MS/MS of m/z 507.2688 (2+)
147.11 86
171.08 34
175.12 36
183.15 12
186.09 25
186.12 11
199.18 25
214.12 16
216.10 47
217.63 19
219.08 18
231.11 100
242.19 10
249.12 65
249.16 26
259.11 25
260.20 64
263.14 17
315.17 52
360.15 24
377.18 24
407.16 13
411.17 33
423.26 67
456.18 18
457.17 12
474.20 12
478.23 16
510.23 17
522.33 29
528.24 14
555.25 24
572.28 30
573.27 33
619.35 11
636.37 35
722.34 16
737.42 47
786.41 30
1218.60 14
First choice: EFTNVYIK
Est. probability: 99%
PTMs: none; Calculated monoisotopic mass: 1012.5229 Da; Bond coverage: 6 of 7; Neutral mass: 1012.523 Da
Peak labels: 147.11 [y1], 186.12 [int(NV-CO)], 214.12 [int(NV)], 216.10 [int(TN)], 242.19 [y2-H2O], 249.12 [a2], 259.11 [b2-H2O], 260.20 [y2], 263.14 [int(VY)], 315.17 [int(TNV)], 360.15 [b3-H2O], 377.18 [int(NVY)], 423.26 [y3], 474.20 [b4-H2O], 478.23 [int(TNVY)], 522.33 [y4], 573.27 [b5-H2O], 619.35 [y5-NH3], 636.37 [y5], 737.42 [y6]

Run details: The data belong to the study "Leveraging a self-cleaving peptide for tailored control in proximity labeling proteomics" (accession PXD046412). Biological source: Homo sapiens. Cleaved with trypsin. The data come from Q Exactive HF. Peaks come from MaxQuant's processed lists, in which most multiply charged fragments are given as 1+.